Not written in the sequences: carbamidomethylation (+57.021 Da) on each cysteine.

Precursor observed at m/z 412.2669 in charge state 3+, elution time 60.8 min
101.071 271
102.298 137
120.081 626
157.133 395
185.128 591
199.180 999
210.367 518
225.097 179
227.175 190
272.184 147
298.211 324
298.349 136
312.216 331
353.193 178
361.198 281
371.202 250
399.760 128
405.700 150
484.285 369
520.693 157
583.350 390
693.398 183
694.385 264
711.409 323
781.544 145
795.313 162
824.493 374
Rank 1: LIALLQVLSHK [99%]
Error: -1.6 ppm
Bonds covered: 7 of 10
Protein match: Filamin-A-like (LOC116305872, A0A6P8IWE9)
Protein positions: 59-69
Stretches of unproven order: S9-K11
Fragment matches:
ion	m/z
Imm-Q	101.071
int IA-CO	157.133
int IA	185.128
a2	199.180
int SH	225.097
b2	227.175
b3	298.211
y3-H2O	353.193
y3	371.202
y4	484.285
y5	583.350
y6-H2O	693.398
y6-NH3	694.385
y6	711.409
y7	824.493

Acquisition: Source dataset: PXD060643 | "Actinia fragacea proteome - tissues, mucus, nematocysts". Derived from Actinia fragacea. Recorded for this sample: extract: SDT buffer protein extract, trypsin digest. Digestion protease: trypsin. Data acquired on Q Exactive HF.